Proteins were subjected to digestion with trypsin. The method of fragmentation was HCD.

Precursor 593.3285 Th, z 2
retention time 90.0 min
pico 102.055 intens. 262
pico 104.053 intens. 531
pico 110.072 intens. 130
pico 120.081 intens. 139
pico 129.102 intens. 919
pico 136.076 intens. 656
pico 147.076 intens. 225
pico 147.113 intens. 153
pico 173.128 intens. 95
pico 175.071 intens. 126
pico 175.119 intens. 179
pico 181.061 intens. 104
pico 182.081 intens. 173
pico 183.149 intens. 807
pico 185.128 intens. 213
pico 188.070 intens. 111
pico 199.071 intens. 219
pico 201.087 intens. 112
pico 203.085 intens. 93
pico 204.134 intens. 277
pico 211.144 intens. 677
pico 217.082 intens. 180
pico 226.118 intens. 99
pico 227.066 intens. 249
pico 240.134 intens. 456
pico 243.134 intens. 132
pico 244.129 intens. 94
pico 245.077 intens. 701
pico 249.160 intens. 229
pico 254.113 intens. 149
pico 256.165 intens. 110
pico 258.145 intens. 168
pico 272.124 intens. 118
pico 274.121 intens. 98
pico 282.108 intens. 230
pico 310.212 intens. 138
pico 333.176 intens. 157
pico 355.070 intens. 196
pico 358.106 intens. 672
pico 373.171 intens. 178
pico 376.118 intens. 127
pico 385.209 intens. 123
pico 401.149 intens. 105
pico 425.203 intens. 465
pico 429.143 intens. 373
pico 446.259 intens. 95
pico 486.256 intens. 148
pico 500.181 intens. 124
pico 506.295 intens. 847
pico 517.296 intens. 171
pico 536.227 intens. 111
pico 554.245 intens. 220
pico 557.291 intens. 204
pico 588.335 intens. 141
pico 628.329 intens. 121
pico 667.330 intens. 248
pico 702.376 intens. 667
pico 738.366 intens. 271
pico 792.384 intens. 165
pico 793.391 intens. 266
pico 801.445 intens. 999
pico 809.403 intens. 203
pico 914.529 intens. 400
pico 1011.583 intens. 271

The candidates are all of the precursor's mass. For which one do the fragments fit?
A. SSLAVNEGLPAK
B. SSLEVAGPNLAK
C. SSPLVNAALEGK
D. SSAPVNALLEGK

C.

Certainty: 0.99
Peak labels:
147.11,y1
204.13,y2
333.18,y3
446.26,y4
517.30,y5
588.34,y6
702.38,y7
801.45,y8
914.53,y9
1011.58,y10
506.30,y10 2+
175.07,b2
272.12,b3
385.21,b4
129.10,y1-H2O
254.11,b3-H2O
147.08,a2
244.13,a3
256.17,int AAL
310.21,int PLV
102.06,immonium E